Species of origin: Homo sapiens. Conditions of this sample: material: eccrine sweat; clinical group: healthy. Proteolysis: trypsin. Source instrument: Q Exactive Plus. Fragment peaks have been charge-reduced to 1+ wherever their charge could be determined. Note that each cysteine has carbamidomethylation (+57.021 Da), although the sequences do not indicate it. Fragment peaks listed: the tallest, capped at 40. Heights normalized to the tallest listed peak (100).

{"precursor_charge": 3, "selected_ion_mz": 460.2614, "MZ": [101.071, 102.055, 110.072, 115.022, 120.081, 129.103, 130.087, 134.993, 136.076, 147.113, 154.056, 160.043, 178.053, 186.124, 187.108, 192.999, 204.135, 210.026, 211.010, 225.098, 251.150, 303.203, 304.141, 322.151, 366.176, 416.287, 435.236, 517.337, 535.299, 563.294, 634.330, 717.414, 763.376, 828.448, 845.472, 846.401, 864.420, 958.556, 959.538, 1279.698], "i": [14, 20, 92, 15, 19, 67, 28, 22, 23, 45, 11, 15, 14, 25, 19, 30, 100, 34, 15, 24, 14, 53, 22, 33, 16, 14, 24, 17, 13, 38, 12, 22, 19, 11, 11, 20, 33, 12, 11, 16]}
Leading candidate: VPSHLQAETLVGK - very high
Mods: none
Chemical formula: C61H103N17O19
Calculated monoisotopic mass: 1377.7616 Da
Precursor error: +0.5 ppm
Bond coverage: 9 of 12
Precursor neutral mass: 1377.762 Da
Order not fixed by the main ion series: P2-H4, A7-E8
Annotation: 101.071 Q immonium, 102.055 E immonium, 110.072 H immonium, 129.103 y1-H2O, 130.087 y1-NH3, 147.113 y1, 186.124 y2-H2O, 187.108 y2-NH3, 204.135 y2, 225.098 SH internal, 251.150 HL internal, 303.203 y3, 304.141 PSH-H2O internal, 322.151 PSH internal, 416.287 y4, 435.236 PSHL internal, 517.337 y5, 563.294 PSHLQ internal, 634.330 PSHLQA internal, 717.414 y7, 828.448 y8-NH3, 845.472 y8, 958.556 y9, 1279.698 y12